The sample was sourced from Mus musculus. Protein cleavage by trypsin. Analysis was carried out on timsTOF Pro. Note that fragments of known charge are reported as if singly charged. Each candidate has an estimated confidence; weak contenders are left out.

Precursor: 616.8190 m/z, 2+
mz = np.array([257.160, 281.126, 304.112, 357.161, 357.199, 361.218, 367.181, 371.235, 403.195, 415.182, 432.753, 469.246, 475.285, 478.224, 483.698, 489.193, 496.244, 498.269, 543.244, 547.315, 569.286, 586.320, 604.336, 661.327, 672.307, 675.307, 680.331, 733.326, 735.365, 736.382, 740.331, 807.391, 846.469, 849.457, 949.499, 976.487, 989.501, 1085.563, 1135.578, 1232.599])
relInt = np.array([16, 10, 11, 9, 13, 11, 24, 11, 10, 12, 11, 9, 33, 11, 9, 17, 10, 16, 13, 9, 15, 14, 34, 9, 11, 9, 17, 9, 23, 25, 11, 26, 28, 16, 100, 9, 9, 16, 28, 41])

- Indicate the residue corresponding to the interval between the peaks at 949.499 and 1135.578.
  Peak-to-peak difference 186.079; matches tryptophan (W), residue mass 186.079.

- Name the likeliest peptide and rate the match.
  PWTIMESLQK
Certainty: firm

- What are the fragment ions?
  y2-H2O	257.16
y4	475.29
b4	498.27
y5-H2O	586.32
y6	735.37
y8	949.50
y9	1135.58

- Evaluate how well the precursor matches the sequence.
  Calculated m/z: 616.8208; error: -3.0 ppm.

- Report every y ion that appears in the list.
  y4, y6, y8 and y9.